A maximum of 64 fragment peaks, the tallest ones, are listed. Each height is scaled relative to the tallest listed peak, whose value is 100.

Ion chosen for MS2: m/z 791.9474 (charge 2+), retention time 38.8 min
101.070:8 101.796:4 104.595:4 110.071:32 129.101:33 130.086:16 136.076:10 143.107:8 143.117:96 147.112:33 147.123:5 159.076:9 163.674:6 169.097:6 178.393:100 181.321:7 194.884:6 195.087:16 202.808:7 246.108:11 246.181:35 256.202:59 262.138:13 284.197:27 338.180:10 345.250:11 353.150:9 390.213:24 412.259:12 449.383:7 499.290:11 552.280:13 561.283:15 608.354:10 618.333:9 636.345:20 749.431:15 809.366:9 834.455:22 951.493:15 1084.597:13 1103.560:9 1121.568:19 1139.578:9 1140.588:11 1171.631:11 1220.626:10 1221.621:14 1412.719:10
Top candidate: [+57.0215]-ILQSHISDTSVVVK (confidence 0.75)
Neutral mass: 1581.880 Da
Identified fragments: 101.07 = imm. Q | 110.07 = imm. H | 129.10 = y1-H2O+ | 130.09 = y1-NH3+ | 143.12 = a1+ | 147.11 = y1+ | 246.18 = y2+ | 256.20 = a2+ | 284.20 = b2+ | 338.18 = int SHI | 345.25 = y3+ | 412.26 = b3+ | 499.29 = b4+ | 561.28 = b10-H2O++ | 608.35 = a5+ | 618.33 = b5-H2O+ | 636.35 = b5+ | 749.43 = b6+ | 834.46 = y8+ | 951.49 = b8+ | 1084.60 = y10+ | 1121.57 = b10-H2O+ | 1139.58 = b10+ | 1140.59 = b10+ M+1 | 1171.63 = y11+ | 1220.63 = b11-H2O+ | 1221.62 = b11-NH3+

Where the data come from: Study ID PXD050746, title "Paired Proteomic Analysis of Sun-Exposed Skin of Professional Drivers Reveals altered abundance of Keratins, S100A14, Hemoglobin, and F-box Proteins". Sample: Homo sapiens. Facial skin collected by microdermabrasion-like sampling; bead-vortex lysis, RapiGest extraction, reduction, alkylation, trypsin digestion, desalting; nanoLC-MS/MS data-dependent acquisition on Orbitrap Fusion Lumos, label-free XIC quantitation in PatternLab V. Sample details: material: facial skin (microdermabrasion sample). The protein sample was treated with trypsin for digestion. Instrument = Orbitrap Fusion Lumos; fragmentation = HCD.